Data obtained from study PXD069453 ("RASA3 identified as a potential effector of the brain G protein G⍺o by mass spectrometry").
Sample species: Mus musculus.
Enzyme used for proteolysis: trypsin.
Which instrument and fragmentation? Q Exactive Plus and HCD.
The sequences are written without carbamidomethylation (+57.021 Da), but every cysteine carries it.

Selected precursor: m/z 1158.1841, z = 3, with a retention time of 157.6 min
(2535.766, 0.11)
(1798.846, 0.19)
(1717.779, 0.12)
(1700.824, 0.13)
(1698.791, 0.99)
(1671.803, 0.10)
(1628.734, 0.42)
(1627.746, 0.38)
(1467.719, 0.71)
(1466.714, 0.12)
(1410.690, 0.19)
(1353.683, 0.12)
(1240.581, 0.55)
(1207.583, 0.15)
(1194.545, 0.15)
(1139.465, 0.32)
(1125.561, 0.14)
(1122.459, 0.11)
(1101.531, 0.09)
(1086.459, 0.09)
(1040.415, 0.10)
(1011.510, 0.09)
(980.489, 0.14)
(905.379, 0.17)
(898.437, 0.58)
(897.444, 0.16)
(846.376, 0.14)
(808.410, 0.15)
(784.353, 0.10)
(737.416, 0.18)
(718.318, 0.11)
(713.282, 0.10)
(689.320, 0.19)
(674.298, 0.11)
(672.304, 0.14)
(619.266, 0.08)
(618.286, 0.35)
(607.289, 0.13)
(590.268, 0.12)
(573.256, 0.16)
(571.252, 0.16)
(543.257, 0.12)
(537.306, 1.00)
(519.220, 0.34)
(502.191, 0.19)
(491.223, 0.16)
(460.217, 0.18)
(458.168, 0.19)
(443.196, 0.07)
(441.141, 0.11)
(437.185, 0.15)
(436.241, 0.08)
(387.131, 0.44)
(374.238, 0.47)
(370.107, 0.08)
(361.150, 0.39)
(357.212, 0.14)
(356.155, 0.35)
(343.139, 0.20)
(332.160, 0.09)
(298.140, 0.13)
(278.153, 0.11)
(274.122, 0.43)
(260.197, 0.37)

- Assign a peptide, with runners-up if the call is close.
  SSWVMTCAYAPSGNYVACGGLDN(deam)ICSIYNLK, high, 85%

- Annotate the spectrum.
  260.197 = y2+, 274.122 = int. IC, 332.160 = int. YAP, 343.139 = b3-H2O+, 356.155 = int. PSGN, 357.212 = y3-NH3+, 361.150 = b3+, 374.238 = y3+, 460.217 = b4+, 519.220 = int. PSGNY, 537.306 = y4+, 573.256 = b5-H2O+, 618.286 = int. PSGNYV, 674.298 = b6-H2O+, 737.416 = y6+, 897.444 = y7+, 905.379 = b8-H2O+, 1086.459 = b9+, 1125.561 = y9+, 1139.465 = b10-H2O+, 1240.581 = y10+, 1353.683 = y11+, 1410.690 = y12+, 1467.719 = y13+, 1627.746 = y14+, 1698.791 = y15+

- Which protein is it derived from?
  Guanine nucleotide-binding protein subunit beta-4 (Gnb4, P29387), residues 97 to 127 (shared; other genes: 1).

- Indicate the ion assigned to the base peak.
  The ion at m/z 537.306 is y4+, corresponding to the last 4 residues (YNLK), charge 1+.